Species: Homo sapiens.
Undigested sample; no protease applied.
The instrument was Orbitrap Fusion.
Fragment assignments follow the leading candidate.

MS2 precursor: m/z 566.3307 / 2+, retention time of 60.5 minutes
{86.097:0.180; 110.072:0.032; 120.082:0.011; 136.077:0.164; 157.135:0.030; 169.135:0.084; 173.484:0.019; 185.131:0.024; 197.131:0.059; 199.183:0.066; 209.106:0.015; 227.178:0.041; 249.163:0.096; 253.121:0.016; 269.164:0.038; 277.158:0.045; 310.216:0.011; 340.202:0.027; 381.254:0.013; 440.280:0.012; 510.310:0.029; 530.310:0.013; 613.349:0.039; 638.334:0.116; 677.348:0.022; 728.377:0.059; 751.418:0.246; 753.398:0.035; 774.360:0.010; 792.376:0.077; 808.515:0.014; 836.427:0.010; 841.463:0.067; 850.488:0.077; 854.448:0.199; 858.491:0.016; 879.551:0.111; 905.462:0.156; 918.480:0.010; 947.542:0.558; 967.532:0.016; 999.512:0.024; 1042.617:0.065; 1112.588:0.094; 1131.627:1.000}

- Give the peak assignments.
  86.10 -> L/I immonium | 136.08 -> Y immonium | 157.14 -> a2 | 169.14 -> PV-CO internal | 185.13 -> b2 | 197.13 -> PV internal | 253.12 -> y2 | 310.22 -> LPV internal | 381.25 -> b4 | 440.28 -> b9(2+) | 638.33 -> y6 | 751.42 -> y7 | 808.52 -> b8 | 850.49 -> y8 | 879.55 -> b9 | 947.54 -> y9 | 1042.62 -> b10

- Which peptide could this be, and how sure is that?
  ALPVLASRAYA
Confidence: 99%
Likely interfering peptide: YLTNEGIAHL (2+, m/z 565.80): 269.16 -> y2 | 277.16 -> b2 | 340.20 -> y3 | 510.31 -> y5 | 753.40 -> y7 | 854.45 -> y8 | 967.53 -> y9